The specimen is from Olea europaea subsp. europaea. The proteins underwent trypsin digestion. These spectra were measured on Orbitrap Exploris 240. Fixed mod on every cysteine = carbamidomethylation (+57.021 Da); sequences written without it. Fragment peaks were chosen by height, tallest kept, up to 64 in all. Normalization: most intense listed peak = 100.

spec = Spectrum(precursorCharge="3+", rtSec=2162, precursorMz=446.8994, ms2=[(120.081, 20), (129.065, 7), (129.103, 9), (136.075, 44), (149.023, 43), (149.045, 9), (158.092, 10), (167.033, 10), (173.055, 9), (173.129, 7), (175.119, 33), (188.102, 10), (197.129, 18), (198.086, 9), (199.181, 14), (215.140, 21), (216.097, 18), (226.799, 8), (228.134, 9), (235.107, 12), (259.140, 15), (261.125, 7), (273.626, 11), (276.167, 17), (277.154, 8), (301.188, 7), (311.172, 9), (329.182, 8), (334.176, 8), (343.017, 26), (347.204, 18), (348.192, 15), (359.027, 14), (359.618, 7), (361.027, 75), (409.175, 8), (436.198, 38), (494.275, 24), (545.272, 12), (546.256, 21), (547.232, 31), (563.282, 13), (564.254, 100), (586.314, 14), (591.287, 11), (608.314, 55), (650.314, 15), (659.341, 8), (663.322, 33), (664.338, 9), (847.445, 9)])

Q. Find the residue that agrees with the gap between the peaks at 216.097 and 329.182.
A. For a gap of 113.085, the match is leucine or isoleucine (L/I), with residue mass 113.084.

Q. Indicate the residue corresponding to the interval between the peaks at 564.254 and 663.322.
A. It works out to 99.068, which fits valine (V) (residue mass 99.068).

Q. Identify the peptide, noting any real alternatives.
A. NTLYALVQCTR
Probability: 0.99
Lower-ranked matches: none in contention

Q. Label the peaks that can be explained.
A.
136.075  immonium Y
158.092  y1-NH3
175.119  y1
188.102  a2
197.129  internal-TL-H2O
198.086  b2-H2O
215.140  internal-TL
216.097  b2
228.134  internal-VQ
235.107  internal-YA
259.140  y2-NH3
273.626  y4-H2O++
276.167  y2
277.154  internal-LY
301.188  a3
311.172  b3-H2O
329.182  b3
348.192  internal-LYA
436.198  y3
545.272  b5-H2O
546.256  b5-NH3
547.232  y4-NH3
563.282  b5
564.254  y4
659.341  b6-NH3
663.322  y5
847.445  y7

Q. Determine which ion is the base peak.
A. m/z 564.254 represents y4, namely the last 4 residues (QCTR), charge 1+.

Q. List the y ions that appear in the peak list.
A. y1, y2, y3, y4, y5 and y7.

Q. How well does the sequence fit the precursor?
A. The calculated m/z comes out at 446.8993, for an error of +0.1 ppm.

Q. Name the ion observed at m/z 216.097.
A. Identity of m/z 216.097: b2 - the first 2 residues (NT), charge 1+.